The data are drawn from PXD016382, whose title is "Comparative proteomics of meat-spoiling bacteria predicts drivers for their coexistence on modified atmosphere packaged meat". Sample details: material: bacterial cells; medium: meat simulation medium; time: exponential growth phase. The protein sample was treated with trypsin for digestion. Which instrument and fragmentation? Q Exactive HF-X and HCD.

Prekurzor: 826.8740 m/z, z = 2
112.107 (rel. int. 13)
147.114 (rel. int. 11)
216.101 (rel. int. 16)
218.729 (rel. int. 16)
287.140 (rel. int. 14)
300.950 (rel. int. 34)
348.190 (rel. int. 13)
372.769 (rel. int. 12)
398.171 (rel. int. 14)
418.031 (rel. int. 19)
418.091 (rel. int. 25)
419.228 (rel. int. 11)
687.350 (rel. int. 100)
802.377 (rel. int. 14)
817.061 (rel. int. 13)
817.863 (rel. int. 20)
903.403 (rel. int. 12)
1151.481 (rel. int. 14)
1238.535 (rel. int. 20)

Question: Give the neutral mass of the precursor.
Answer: The neutral mass is 1651.733 Da, from (m/z − 1.00728) × 2.

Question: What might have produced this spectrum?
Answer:
* QSAQSTM[Oxidation]TDPGNANSK: secure

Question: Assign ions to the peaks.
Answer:
687.350  y7
817.863  parent-H2O(2+)
1238.535  y12
216.101  b2
287.140  b3
802.377  y8
398.171  b4-NH3
348.190  y3
903.403  y9
147.114  y1
419.228  y4

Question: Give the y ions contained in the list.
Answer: y1, y3, y4, y7, y8, y9 and y12.

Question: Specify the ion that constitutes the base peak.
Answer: Ion: y7. m/z: 687.350. Corresponds to the last 7 residues (PGNANSK), charge 1+.